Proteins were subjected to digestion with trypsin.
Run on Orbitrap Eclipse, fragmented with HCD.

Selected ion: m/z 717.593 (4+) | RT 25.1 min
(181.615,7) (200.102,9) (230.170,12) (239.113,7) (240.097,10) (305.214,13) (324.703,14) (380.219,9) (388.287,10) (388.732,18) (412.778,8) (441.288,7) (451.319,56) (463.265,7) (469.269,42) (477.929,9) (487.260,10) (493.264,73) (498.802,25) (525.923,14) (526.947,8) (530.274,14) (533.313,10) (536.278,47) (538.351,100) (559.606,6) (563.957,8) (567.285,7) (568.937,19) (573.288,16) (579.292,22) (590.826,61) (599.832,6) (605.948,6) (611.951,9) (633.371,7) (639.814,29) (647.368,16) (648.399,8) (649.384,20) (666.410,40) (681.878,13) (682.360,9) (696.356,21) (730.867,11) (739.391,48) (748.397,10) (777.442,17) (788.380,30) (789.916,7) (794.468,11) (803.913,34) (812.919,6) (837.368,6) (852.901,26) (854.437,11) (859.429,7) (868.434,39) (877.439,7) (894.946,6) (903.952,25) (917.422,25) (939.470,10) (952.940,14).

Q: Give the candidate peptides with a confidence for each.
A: (+304.21)-SK(+304.21)GDS(+79.97)DIS(+79.97)DEEAAQQSK(+304.21)
Match confidence: 0.99
Alternative assignments: none

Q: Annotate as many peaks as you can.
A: [(451.319, "y1"), (538.351, "y2"), (666.410, "y3"), (794.468, "y4"), (412.778, "b2²⁺"), (441.288, "b3²⁺"), (498.802, "b4²⁺"), (639.814, "b6²⁺"), (696.356, "b7²⁺"), (837.368, "b9²⁺"), (648.399, "y3-H2O"), (649.384, "y3-NH3"), (324.703, "y3-H2O²⁺"), (777.442, "y4-NH3"), (388.732, "y4-H2O²⁺"), (533.313, "b5-H3PO4²⁺"), (590.826, "b6-H3PO4²⁺"), (647.368, "b7-H3PO4²⁺"), (730.867, "b8-H3PO4²⁺"), (788.380, "b9-H3PO4²⁺"), (917.422, "b11-H3PO4²⁺"), (952.940, "b12-H3PO4²⁺"), (200.102, "internal-AQ"), (305.214, "intact tag")]

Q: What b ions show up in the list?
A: b2, b3, b4, b6, b7 and b9.